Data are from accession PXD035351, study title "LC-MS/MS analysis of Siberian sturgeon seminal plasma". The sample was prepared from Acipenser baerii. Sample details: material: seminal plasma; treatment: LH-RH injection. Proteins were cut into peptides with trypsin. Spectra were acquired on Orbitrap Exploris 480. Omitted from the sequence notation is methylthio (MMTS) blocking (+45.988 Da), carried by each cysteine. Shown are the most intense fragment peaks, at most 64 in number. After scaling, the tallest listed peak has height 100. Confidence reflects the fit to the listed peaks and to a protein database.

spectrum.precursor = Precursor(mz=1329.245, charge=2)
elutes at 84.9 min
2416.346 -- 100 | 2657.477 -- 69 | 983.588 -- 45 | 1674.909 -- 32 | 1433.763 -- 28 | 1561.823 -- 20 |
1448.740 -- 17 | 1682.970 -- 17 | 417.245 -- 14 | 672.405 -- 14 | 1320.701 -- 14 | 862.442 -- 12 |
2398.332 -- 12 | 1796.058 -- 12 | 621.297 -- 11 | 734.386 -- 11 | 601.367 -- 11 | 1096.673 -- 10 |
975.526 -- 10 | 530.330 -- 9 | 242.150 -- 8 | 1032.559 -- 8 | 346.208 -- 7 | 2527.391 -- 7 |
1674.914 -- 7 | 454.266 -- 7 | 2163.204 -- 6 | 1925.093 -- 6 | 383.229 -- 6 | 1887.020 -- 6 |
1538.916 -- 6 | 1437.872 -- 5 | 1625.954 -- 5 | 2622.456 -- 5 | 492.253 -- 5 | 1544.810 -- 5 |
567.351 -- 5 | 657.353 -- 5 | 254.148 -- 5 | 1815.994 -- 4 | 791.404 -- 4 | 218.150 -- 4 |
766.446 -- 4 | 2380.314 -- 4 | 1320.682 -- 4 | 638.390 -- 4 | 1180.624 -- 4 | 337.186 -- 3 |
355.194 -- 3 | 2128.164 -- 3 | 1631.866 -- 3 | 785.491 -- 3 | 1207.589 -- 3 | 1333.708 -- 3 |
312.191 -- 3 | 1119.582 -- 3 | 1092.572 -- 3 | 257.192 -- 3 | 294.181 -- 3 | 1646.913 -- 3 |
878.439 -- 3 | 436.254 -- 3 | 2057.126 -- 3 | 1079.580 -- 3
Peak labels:
ion	m/z
y2	218.150
y3	346.208
y4	417.245
y5	530.330
y6	601.367
y7	672.405
y8	785.491
y10	983.588
y11	1096.673
y14	1437.872
y15	1538.916
y16	1625.954
y17	1682.970
y18	1796.058
y19	1925.093
y21	2163.204
y24	2416.346
b2	242.150
b8	862.442
b9	975.526
b11	1119.582
b13	1333.708
b14	1448.740
b15	1561.823
b16	1674.909
b20	2057.126
b21	2128.164
y24-H2O	2398.332
y25-NH3	2527.391
b15-NH3	1544.810
a16	1646.913
prec	2657.477
int. PGV	254.148
int. LPT-H2O	294.181
int. LPT	312.191
int. PTIA	383.229
int. PTIAA	454.266
int. PGVTH	492.253
int. PTIAAL	567.351
int. PGVTHE	621.297
Sequence: IQPGVTHELGSTLDLLPTIAALAQAK, probability 0.99
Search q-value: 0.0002 | Neutral mass: 2656.475 Da